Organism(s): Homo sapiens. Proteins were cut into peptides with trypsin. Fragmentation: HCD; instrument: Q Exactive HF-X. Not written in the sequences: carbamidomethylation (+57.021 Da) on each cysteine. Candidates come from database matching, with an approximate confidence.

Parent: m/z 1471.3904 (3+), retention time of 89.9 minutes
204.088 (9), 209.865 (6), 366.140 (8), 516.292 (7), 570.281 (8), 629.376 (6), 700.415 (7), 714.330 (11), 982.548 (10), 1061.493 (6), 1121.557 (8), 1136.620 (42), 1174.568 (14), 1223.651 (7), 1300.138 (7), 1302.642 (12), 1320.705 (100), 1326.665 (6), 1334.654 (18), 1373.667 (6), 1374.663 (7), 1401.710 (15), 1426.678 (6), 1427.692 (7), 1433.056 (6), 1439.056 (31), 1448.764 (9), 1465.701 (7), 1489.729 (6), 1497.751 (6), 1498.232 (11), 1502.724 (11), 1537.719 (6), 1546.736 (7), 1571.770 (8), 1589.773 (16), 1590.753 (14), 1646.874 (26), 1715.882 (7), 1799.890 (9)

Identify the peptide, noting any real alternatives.
RFEHGSPSYIQVTSPLSQQVQTQS[Phospho]PTQPSPGPGQALQNVR
Conf.: 95%

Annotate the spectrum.
516.292 = y4 | 570.281 = b4 | 629.376 = y5 | 700.415 = y6 | 714.330 = b6 | 982.548 = y9 | 1061.493 = b9 | 1121.557 = b20++ | 1136.620 = y11 | 1174.568 = b10 | 1223.651 = y12 | 1300.138 = b23++ | 1302.642 = b11 | 1320.705 = y13 | 1334.654 = b24-H3PO4++ | 1374.663 = b24-H2O++ | 1401.710 = b12 | 1448.764 = y14 | 1465.701 = parent-NH3+++ | 1497.751 = b27-H3PO4++ | 1502.724 = b13 | 1537.719 = b27-H2O++ | 1546.736 = b27++ | 1571.770 = b14-H2O | 1589.773 = b14 | 1646.874 = y16 | 1715.882 = y17-H3PO4 | 1799.890 = b16

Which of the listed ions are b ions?
b4, b6, b9, b10, b11, b12, b13, b14, b16, b20, b23 and b27.

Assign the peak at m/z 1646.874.
What appears at m/z 1646.874 is y16, namely the last 16 residues (PTQPSPGPGQALQNVR), charge 1+.